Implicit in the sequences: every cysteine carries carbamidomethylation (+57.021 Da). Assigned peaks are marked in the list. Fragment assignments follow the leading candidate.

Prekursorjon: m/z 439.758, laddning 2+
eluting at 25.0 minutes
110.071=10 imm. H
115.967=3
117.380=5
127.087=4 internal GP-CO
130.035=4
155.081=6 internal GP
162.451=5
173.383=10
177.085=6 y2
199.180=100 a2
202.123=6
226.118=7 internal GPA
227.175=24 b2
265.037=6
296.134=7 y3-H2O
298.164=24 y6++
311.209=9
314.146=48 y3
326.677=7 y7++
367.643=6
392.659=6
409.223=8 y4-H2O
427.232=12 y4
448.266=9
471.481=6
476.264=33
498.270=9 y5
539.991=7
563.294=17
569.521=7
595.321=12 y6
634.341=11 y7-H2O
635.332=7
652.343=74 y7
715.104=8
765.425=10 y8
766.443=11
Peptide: LLGPALHSA (confident)
Mods: none
Theoretical neutral mass: 877.5022 Da
Explained intensity: 70%

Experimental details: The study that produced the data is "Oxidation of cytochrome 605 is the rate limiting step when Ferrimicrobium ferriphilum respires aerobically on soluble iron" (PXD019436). Sample origin: Ferrimicrobium acidiphilum DSM 19497. Experimental condition: strain: DSM 19497; material: cells. Proteolysis was carried out with trypsin. Mass spectrometer Orbitrap Fusion, fragmentation HCD.